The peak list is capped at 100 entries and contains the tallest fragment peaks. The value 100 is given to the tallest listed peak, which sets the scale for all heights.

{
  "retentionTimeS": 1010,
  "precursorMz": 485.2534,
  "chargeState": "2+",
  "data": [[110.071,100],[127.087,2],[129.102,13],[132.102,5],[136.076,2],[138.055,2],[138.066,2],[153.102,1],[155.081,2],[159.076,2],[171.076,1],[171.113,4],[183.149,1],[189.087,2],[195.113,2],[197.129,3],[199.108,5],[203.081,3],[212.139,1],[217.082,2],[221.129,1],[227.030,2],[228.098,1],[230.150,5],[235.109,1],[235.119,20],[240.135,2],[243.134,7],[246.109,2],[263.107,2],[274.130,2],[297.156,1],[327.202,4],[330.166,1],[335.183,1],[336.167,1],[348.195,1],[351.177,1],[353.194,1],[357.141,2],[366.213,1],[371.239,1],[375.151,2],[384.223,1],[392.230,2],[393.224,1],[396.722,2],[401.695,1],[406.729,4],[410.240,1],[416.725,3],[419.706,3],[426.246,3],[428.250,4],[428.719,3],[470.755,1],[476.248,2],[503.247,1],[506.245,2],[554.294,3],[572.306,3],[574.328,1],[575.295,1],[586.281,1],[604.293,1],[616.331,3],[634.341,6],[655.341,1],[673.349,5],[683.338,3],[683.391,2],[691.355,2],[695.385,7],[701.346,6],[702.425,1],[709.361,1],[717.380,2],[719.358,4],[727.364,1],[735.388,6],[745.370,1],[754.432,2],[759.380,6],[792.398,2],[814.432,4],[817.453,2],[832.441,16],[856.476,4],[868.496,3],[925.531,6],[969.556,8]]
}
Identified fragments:
| m/z | ion |
|---|---|
| 132.102 | y1+ |
| 506.245 | y5+ |
| 634.341 | y6+ |
| 735.388 | y7+ |
| 832.441 | y8+ |
| 416.725 | y8++ |
| 235.119 | b2+ |
| 336.167 | b3+ |
| 709.361 | b7+ |
| 419.706 | b8++ |
| 243.134 | y2-H2O+ |
| 330.166 | y3-H2O+ |
| 616.331 | y6-H2O+ |
| 717.380 | y7-H2O+ |
| 814.432 | y8-H2O+ |
| 691.355 | b7-H2O+ |
| 476.248 | parent-H2O++ |
| 159.076 | internal TG |
| 171.113 | internal PT-CO |
| 189.087 | internal SE-CO |
| 199.108 | internal PT |
| 212.139 | internal TK-H2O |
| 217.082 | internal SE |
| 228.098 | internal TGS-H2O |
| 230.150 | internal TK |
| 246.109 | internal TGS |
| 327.202 | internal PTK |
| 375.151 | internal TGSE |
| 428.250 | internal PTKT |
| 572.306 | internal PTKTGS |
| 110.071 | imm. H |
Rank 1: HPTKTGSEL
Confidence: 0.99
Alternatives: -
PTMs: none
Calculated mass: 968.4927 Da
Matched intensity: 60%
Backbone bonds with an ion: 6 of 8
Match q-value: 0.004
Precursor neutral mass: 968.492 Da
Residues the ladder does not order: T5-S7

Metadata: Species sampled: Homo sapiens. Experimental condition: material: lung tumor tissue; clinical group: non-small cell lung carcinoma; extract: MHC class I immunoprecipitation (W6/32), eluted peptides. Protease digestion: not performed. Measurements were performed with orbitrap as the instrument.